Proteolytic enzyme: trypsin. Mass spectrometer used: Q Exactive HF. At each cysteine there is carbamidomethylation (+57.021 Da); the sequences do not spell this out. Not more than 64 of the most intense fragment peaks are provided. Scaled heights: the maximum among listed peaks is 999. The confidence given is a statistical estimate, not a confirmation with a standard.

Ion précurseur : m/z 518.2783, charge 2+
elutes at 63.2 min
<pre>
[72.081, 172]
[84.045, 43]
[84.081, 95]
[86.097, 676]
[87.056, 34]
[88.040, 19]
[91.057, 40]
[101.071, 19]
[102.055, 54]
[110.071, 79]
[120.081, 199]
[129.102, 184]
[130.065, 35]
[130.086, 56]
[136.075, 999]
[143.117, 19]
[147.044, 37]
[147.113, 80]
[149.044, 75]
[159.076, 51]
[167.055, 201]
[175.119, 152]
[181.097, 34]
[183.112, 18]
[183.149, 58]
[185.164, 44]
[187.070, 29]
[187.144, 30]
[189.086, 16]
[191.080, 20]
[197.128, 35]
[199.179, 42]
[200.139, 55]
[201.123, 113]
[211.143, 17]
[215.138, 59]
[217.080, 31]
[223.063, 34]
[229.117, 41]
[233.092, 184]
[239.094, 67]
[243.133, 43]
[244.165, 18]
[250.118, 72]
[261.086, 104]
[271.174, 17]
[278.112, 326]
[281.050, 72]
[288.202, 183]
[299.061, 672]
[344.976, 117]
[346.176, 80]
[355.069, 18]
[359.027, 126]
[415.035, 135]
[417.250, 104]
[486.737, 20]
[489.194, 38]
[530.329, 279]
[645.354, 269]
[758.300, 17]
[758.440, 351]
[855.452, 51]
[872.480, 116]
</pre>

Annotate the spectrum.
175.119 [y1] | 288.202 [y2] | 530.329 [y4] | 645.354 [y5] | 758.440 [y6] | 872.480 [y7] | 278.112 [b2] | 271.174 [y2-NH3] | 855.452 [y7-NH3] | 261.086 [b2-NH3] | 489.194 [b4-NH3] | 250.118 [a2] | 201.123 [LD-CO internal] | 215.138 [IE-CO internal] | 229.117 [LD internal] | 243.133 [IE internal] | 84.045 [imm E-H2O] | 86.097 [imm L/I] | 87.056 [imm N] | 88.040 [imm D] | 102.055 [imm E] | 136.075 [imm Y]

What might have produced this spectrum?
#1 YNLDIELR (confidence 99%)

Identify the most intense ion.
The m/z 136.075 peak is imm Y, meaning the immonium ion of tyrosine.

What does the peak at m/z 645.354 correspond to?
The peak at m/z 645.354 comes from y5, that is, the last 5 residues (DIELR), charge 1+.